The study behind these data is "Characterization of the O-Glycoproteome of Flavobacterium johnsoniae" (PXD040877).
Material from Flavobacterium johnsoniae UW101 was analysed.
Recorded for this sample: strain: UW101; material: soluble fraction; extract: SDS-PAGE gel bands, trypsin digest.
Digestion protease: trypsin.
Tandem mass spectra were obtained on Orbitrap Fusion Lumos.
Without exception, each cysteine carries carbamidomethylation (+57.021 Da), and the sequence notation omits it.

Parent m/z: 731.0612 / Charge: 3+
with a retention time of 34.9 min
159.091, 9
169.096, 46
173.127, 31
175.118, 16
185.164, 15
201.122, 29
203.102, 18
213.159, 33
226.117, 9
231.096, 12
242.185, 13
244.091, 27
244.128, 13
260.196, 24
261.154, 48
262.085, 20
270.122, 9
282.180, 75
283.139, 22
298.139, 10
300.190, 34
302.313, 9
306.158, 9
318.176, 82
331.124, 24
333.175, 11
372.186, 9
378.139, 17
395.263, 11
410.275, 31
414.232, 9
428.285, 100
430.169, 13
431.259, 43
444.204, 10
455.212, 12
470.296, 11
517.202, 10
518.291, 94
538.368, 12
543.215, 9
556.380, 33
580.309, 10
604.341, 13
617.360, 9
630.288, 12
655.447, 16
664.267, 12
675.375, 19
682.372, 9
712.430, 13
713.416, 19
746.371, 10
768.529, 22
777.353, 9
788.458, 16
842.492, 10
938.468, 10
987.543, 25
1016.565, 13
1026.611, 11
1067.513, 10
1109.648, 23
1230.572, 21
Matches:
- LSDQWFLKM[Oxidation]EELVKPAIK - 99%
Elemental formula: C102H163N23O28S | Calculated monoisotopic mass: 2190.1759 Da | Mass error: -6.4 ppm | Bond coverage: 10 of 17 | Precursor neutral mass: 2190.162 Da
Explained peaks: imm W 159.091; a2 173.127; b2 201.122; y2-H2O 242.185; y2 260.196; int. PAI 282.180; b3-H2O 298.139; int. SDQ 331.124; y4-H2O 410.275; y4 428.285; int. DQW 430.169; b4 444.204; int. ELVK 470.296; int. SDQW 517.202; y5 556.380; b5 630.288; y6 655.447; y7 768.529; b6 777.353; y9 1026.611; y10-CH4SO 1109.648